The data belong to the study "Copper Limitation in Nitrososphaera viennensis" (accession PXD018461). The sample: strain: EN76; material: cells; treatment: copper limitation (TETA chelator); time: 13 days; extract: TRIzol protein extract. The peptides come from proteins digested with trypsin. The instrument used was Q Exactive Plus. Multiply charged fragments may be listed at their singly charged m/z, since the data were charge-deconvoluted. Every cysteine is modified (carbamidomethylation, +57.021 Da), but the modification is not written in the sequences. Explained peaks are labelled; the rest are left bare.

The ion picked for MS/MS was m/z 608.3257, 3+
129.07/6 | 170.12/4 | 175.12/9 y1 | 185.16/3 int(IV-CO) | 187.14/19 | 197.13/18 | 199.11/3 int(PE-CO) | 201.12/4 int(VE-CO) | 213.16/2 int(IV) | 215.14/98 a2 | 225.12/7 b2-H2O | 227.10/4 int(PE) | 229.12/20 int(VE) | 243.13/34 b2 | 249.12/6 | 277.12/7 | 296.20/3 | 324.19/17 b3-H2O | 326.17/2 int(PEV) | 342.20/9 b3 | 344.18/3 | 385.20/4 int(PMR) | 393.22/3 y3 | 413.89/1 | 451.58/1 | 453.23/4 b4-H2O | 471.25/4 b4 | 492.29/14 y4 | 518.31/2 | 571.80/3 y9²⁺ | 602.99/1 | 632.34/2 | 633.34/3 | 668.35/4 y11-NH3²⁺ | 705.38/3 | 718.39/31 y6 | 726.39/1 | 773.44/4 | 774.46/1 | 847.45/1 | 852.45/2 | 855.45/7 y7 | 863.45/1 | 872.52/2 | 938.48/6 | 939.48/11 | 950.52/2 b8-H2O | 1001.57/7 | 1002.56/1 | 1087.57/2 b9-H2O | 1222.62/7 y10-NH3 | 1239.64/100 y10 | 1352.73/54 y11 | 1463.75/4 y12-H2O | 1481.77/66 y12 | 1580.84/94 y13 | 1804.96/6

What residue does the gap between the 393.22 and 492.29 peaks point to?
The gap equals 99.07 and corresponds to valine (V), which has a residue mass of 99.07.

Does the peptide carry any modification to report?
None to report.

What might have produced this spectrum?
#1 EIVELPMRHPEVFAR: 0.99

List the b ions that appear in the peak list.
b2, b3 and b4.

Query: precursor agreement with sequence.
Calculation gives m/z 608.3259, hence an error of -0.4 ppm.

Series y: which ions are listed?
y1, y3, y4, y6, y7, y9, y10, y11, y12 and y13.

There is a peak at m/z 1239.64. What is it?
The peak at m/z 1239.64 is the ion y10, which here means the last 10 residues (PMRHPEVFAR), charge 1+.